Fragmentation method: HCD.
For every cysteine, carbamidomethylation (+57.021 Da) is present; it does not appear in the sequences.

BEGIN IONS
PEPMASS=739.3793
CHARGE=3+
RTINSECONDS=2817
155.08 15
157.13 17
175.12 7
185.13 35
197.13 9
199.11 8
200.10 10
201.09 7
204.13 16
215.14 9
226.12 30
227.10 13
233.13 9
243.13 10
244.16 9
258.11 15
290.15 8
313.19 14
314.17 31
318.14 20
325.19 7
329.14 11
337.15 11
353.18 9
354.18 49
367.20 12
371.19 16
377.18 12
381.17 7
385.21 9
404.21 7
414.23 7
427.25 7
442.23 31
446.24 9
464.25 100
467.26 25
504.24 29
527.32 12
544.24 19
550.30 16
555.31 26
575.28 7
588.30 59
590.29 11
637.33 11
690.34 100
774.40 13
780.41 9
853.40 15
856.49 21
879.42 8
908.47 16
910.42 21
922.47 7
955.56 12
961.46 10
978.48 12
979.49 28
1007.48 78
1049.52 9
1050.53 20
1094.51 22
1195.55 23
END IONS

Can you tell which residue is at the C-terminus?
K = lysine.

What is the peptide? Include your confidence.
LAQELPQQLTSPGYPEPYGK 99%

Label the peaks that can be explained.
y2 (204.13), y3 (367.20), y4 (464.25), y6 (690.34), y7 (853.40), y8 (910.42), y9 (1007.48), y9(2+) (504.24), y10 (1094.51), y11 (1195.55), b2 (185.13), b3 (313.19), b4 (442.23), b5 (555.31), b7 (780.41), b8 (908.47), y4-18 (446.24), y5-18 (575.28), a2 (157.13), a4 (414.23), a5 (527.32), PG internal (155.08), LT-18 internal (197.13), PE-28 internal (199.11), AQ internal (200.10), LT internal (215.14), PQ internal (226.12), PE internal (227.10), EL internal (243.13), QE internal (258.11), PGY internal (318.14), AQE internal (329.14), QEL-18 internal (353.18), PQQ internal (354.18), QEL internal (371.19), LPQQ internal (467.26), PGYPE internal (544.24)